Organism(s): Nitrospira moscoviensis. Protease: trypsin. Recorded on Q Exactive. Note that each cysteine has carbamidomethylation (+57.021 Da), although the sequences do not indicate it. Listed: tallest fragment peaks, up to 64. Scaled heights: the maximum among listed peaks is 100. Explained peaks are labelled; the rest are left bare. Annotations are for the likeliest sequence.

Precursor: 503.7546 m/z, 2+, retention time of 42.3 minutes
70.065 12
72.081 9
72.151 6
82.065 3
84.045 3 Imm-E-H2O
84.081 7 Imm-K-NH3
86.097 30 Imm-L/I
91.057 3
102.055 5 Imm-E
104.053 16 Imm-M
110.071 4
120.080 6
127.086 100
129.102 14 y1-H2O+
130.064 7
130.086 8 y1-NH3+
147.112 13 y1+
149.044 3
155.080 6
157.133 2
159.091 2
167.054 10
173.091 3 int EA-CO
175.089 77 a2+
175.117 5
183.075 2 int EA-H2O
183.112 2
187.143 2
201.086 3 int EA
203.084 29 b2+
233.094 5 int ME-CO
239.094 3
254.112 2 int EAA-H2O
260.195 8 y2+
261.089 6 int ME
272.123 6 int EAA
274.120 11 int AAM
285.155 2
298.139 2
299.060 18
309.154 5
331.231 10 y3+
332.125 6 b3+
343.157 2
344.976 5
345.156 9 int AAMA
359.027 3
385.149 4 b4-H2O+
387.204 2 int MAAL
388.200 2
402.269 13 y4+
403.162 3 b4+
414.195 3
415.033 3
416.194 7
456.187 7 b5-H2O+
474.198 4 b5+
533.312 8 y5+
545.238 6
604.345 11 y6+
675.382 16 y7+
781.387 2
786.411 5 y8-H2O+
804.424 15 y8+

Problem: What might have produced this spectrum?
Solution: AMEAAMAALK - firm

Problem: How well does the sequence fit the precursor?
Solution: Calculated m/z: 503.7566; error: -4.0 ppm.

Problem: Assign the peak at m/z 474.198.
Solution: m/z 474.198 is labelled b5+, which refers to the first 5 residues (AMEAA), charge 1+.